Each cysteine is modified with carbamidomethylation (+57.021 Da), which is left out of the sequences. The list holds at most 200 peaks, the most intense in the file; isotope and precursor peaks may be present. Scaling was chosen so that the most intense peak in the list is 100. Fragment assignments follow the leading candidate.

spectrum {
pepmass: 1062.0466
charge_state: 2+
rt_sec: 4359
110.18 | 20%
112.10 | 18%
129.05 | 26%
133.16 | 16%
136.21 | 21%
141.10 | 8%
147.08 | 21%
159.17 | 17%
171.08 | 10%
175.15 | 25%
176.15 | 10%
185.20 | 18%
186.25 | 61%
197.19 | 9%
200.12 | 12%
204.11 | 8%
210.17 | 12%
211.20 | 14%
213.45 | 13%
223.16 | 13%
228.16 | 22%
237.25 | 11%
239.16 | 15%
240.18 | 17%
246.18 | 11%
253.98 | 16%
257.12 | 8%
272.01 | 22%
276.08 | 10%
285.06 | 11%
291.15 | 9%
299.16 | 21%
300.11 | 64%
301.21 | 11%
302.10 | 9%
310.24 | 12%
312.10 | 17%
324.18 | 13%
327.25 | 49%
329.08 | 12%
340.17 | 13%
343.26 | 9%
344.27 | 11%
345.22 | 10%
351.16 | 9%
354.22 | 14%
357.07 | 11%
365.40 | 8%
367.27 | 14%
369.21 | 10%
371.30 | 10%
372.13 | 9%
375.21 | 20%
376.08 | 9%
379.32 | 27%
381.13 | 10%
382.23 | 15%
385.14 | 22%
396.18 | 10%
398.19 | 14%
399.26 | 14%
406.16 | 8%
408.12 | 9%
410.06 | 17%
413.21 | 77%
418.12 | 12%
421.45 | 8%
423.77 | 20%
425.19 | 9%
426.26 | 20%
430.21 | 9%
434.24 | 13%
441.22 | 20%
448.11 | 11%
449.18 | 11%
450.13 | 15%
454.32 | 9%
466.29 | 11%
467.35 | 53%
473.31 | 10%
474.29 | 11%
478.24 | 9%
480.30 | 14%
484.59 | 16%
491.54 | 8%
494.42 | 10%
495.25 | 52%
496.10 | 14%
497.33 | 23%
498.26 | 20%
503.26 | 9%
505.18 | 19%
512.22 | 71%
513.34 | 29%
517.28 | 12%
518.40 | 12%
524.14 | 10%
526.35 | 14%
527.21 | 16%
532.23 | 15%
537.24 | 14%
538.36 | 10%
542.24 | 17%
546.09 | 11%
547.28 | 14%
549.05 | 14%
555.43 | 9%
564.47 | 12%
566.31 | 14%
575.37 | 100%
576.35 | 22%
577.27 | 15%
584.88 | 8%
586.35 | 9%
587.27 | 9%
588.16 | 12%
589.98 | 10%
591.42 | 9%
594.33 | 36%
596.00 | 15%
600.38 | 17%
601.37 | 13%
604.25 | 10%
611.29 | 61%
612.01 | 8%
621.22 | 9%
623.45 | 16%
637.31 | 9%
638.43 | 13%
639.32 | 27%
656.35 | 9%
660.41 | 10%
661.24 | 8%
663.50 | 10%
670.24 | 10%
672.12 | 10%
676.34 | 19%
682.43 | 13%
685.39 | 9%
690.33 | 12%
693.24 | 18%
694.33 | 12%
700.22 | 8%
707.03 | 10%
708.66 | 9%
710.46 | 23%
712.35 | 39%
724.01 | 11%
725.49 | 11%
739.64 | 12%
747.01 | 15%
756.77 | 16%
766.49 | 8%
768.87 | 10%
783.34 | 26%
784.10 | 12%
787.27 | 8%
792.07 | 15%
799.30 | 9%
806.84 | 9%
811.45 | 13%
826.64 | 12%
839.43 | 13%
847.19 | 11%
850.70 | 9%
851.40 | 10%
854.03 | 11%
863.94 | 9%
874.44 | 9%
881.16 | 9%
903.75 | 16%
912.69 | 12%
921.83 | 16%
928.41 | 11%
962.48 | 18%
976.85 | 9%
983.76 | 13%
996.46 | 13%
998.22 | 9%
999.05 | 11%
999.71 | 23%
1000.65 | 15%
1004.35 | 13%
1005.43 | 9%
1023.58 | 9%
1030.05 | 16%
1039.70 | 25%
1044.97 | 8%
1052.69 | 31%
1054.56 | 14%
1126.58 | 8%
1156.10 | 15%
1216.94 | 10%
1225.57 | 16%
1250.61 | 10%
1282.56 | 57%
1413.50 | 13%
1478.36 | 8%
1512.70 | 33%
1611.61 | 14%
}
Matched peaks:
- y_1, 175.15
- y_3, 379.32
- y_4, 478.24
- y_5, 575.37
- y_6, 712.35
- y_7, 783.34
- y_10, 1054.56
- y_12, 1225.57
- y_13, 1282.56
- y_15, 1512.70
- b_2, 186.25
- b_3, 300.11
- b_4, 413.21
- b_5, 512.22
- b_6, 611.29
- b_7, 710.46
- b_4-NH3, 396.18
- b_5-NH3, 495.25
- b_6-NH3, 594.33
- a_7, 682.43
- parent-H2O^2+, 1052.69
- immonium H, 110.18
- b_5-NH3 iso1, 496.10
- b_5 iso1, 513.34
- y_5 iso1, 576.35
Possible identities: {"NANLVVVMGGNAAEAHPVGFR": "secure, 99%"}
Modifications: none | Molecular formula: C92H147N29O27S | Theoretical neutral mass: 2122.0742 Da | Mass error: +2.1 ppm | Intensity explained: 29%

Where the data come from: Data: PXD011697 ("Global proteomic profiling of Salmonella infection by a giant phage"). Source species: Salmonella phage SPN3US. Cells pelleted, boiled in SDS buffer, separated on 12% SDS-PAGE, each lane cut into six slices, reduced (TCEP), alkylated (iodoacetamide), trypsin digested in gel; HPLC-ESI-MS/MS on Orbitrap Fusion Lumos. Recorded for this sample: material: cells; medium: M9CA medium with glucose. Protein digestion was performed with trypsin. Data acquired on Orbitrap Fusion Lumos. Fragment m/z values are accurate only to about 0.5.